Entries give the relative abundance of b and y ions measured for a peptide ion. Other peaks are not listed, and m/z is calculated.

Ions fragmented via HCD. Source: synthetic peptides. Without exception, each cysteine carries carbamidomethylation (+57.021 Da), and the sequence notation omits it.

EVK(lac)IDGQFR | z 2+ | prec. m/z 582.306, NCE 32
175.119 ... 94 y1
229.118 ... 19 b2
322.187 ... 14 y2
329.176 ... 8 b5^2+
429.234 ... 24 b3
468.251 ... 20 y7^2+
507.267 ... 42 y4
542.318 ... 2 b4
622.294 ... 100 y5
714.367 ... 1 b6
735.378 ... 92 y6
842.425 ... 5 b7
935.495 ... 39 y7
989.494 ... 1 b8
1034.563 ... 1 y8

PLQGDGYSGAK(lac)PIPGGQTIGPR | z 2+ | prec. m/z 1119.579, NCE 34
175.119 ... 9 y1
211.144 ... 13 b2
272.172 ... 5 y2
329.193 ... 4 y3
339.203 ... 17 b3
396.224 ... 4 b4
442.277 ... 3 y4
511.251 ... 11 b5
785.426 ... 5 y8
882.479 ... 89 y9
946.427 ... 5 b10
1092.616 ... 100 y11
1146.543 ... 3 b11
1292.732 ... 20 y12
1363.769 ... 6 y13
1420.791 ... 19 y14
1507.823 ... 25 y15
1727.907 ... 9 y17
1899.956 ... 6 y19

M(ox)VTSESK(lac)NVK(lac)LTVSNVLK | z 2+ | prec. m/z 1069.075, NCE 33
147.113 ... 25 y1
247.111 ... 94 b2
260.197 ... 27 y2
348.159 ... 50 b3
359.265 ... 8 y3
435.191 ... 12 b4
473.308 ... 15 y4
560.340 ... 58 y5
659.409 ... 30 y6
760.456 ... 74 y7
873.540 ... 63 y8
965.424 ... 12 b8
1064.493 ... 18 b9
1073.656 ... 100 y9
1172.725 ... 40 y10
1286.768 ... 63 y11
1486.884 ... 22 y12
1573.916 ... 35 y13
1702.958 ... 17 y14
1789.991 ... 24 y15
1891.038 ... 14 y16

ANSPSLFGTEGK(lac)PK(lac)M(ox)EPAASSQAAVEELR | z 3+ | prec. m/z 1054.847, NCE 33
175.119 ... 44 y1
186.087 ... 7 b2
273.119 ... 5 b3
288.203 ... 50 y2
417.246 ... 9 y3
546.288 ... 17 y4
570.288 ... 4 b6
645.357 ... 12 y5
664.844 ... 11 y13^2+
716.394 ... 14 y6
787.431 ... 16 y7
875.426 ... 3 b9
915.489 ... 10 y8
951.467 ... 25 y17^2+
1002.521 ... 23 y9
1037.494 ... 7 b19^2+
1089.553 ... 38 y10
1160.591 ... 31 y11
1231.628 ... 11 y12
1261.606 ... 10 b12
1328.680 ... 100 y13
1457.723 ... 20 y14
1604.758 ... 8 y15

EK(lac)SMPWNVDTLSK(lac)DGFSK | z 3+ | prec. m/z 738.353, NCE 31
147.113 ... 100 y1
209.103 ... 4 b3^2+
234.145 ... 20 y2
277.134 ... 17 y5^2+
330.166 ... 23 b2
416.189 ... 20 b6^2+
438.235 ... 29 y4
522.745 ... 1 b8^2+
548.238 ... 22 b4
553.262 ... 32 y5
645.291 ... 2 b5
753.378 ... 19 y6
784.883 ... 2 y13^2+
831.371 ... 9 b6
840.410 ... 85 y7
888.411 ... 4 b14^2+
942.446 ... 19 y16^2+
945.413 ... 9 b7
953.494 ... 10 y8
1042.504 ... 2 y17^2+
1044.482 ... 4 b8
1054.542 ... 99 y9
1159.509 ... 8 b9
1169.568 ... 30 y10
1268.637 ... 5 y11
1382.680 ... 9 y12
1568.759 ... 2 y13

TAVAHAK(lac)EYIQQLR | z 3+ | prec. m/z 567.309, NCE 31
173.092 ... 24 b2
175.119 ... 100 y1
288.203 ... 22 y2
416.262 ... 18 y3
440.730 ... 7 b8^2+
544.320 ... 39 y4
551.294 ... 34 b6
657.404 ... 25 y5
679.365 ... 30 y10^2+
706.862 ... 3 b12^2+
751.410 ... 10 b7
764.418 ... 22 y12^2+
799.936 ... 8 y13^2+
820.468 ... 22 y6
880.452 ... 20 b8
949.510 ... 4 y7
1043.516 ... 7 b9
1149.626 ... 10 y8
1220.663 ... 4 y9
1284.658 ... 1 b11

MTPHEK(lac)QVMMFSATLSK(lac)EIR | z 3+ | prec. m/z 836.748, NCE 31
175.119 ... 100 y1
233.095 ... 5 b2
288.203 ... 20 y2
417.246 ... 33 y3
462.716 ... 17 b7^2+
512.250 ... 26 b8^2+
577.770 ... 14 b9^2+
617.362 ... 20 y4
643.291 ... 15 b10^2+
704.394 ... 57 y5
796.366 ... 8 b6
817.478 ... 97 y6
846.383 ... 2 b14^2+
918.525 ... 22 y7
924.424 ... 18 b7
989.563 ... 26 y8
1023.493 ... 63 b8
1046.499 ... 10 b17^2+
1076.595 ... 37 y9
1154.533 ... 37 b9
1223.663 ... 17 y10
1285.574 ... 15 b10
1354.703 ... 1 y11
1432.642 ... 8 b11
1485.744 ... 16 y12